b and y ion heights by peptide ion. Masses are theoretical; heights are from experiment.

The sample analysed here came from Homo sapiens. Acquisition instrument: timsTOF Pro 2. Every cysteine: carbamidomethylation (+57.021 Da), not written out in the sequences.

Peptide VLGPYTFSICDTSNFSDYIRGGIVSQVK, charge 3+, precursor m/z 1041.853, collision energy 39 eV
461.27(71) y4|530.30(41) b5|610.36(68) y11 2+|631.34(60) b6|778.41(63) b7|787.47(7) y8|865.45(32) b8|978.53(34) b9|
1073.52(70) y19 2+|1130.06(69) y20 2+|1173.57(100) y21 2+|1247.11(41) y22 2+|1297.63(45) y23 2+|1354.63(91) b12|1421.77(7) y13|1427.69(78) y25 2+|
1456.20(22) y26 2+

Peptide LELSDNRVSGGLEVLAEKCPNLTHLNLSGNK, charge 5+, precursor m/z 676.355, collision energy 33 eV
243.13(100) b2|261.16(25) y2|318.18(49) y3|356.22(25) b3|405.21(56) y4|414.71(34) b7 2+|441.74(72) y8 2+|464.25(21) b8 2+|
492.27(51) y9 2+|507.76(29) b9 2+|518.29(29) y5|536.28(18) b10 2+|548.81(45) y10 2+|558.28(33) b5|564.79(88) b11 2+|605.83(29) y11 2+|
621.33(22) b12 2+|632.34(54) y6|654.36(34) y12 2+|672.32(23) b6|685.85(60) b13 2+|734.37(26) y13 2+|735.38(51) b14 2+|745.42(30) y7|
798.42(97) y14 2+|827.44(22) b16 2+|828.42(25) b7|862.94(26) y15 2+|882.48(64) y8|898.46(55) y16 2+|955.00(84) y17 2+|956.01(20) b18 2+|
983.53(69) y9|1004.54(33) y18 2+|1014.52(18) b9|1069.06(31) y19 2+|1071.54(47) b10|1084.55(17) b20 2+|1096.61(18) y10|1128.56(41) b11|
1141.58(34) b21 2+|1154.11(35) y21 2+|1182.62(35) y22 2+|1210.65(30) y11|1241.65(8) b12|1307.71(29) y12|1370.69(27) b13|1467.74(17) y13|
1469.76(16) b14|1487.28(9) b27 2+

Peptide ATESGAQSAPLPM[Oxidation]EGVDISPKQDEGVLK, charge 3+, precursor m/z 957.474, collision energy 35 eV
389.17(92) b4|545.33(10) y5|645.28(100) b7|732.32(80) b8|803.35(83) b9|929.47(81) y17 2+|1034.54(92) y19 2+|1113.57(73) y21 2+|
1177.60(12) y22 2+|1241.63(58) y24 2+|1386.62(10) b14

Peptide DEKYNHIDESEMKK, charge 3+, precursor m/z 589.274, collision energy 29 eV
245.08(44) b2|394.17(50) b6 2+|406.25(23) y3|450.71(45) b7 2+|490.24(31) y8 2+|536.24(68) b4|558.77(43) y9 2+|572.75(28) b9 2+|
615.79(40) y10 2+|650.28(26) b5|680.79(33) b11 2+|697.32(79) y11 2+|746.31(53) b12 2+|751.37(34) y6|761.37(100) y12 2+|787.34(31) b6|
810.35(35) b13 2+|825.89(30) y13 2+|866.39(34) y7|979.48(34) y8|1015.45(29) b8|1116.54(11) y9|1144.49(13) b9|1360.57(20) b11|
1491.61(20) b12

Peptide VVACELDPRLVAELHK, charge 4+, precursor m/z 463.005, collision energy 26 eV
270.18(28) b3|284.17(44) y2|531.82(100) y9 2+|559.25(21) b5|645.88(33) y11 2+|672.34(42) b6|710.40(44) y12 2+|884.42(36) b8

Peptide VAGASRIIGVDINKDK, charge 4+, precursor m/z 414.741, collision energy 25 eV
262.14(44) y2|390.23(59) y3|462.78(62) b10 2+|504.28(100) y4|617.36(55) y5|655.39(48) b7|679.39(28) y12 2+|714.91(72) y13 2+|
732.39(61) y6|743.42(37) y14 2+|825.49(15) b9|888.48(29) y8|924.56(32) b10|1039.59(13) b11|1509.84(9) b15

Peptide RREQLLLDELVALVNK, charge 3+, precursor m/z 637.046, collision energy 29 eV
512.80(70) b8 2+|544.35(45) y5|718.91(55) b12 2+|775.46(41) b13 2+|798.96(100) y14 2+|824.99(80) b14 2+|882.01(60) b15 2+|885.54(21) y8|
1000.57(30) y9|1467.88(35) y13

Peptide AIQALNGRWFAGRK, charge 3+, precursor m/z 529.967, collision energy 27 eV
313.19(17) b3|360.24(33) y3|384.22(34) b4|489.28(29) y8 2+|546.30(100) y9 2+|578.34(32) y5|579.31(21) b10 2+|602.84(32) y10 2+|
611.35(43) b6|638.36(36) y11 2+|643.34(42) b12 2+|702.39(100) y12 2+|764.42(9) y6

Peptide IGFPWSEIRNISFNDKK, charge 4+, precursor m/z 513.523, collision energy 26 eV
275.21(54) y2|318.18(53) b3|504.28(41) y4|600.81(45) b10 2+|601.31(71) b5|617.85(100) y10 2+|651.35(54) y5|725.89(94) y12 2+|
738.38(39) y6|818.93(55) y13 2+|867.45(56) y14 2+|965.51(44) y8|969.50(45) y16 2+|1200.62(19) b10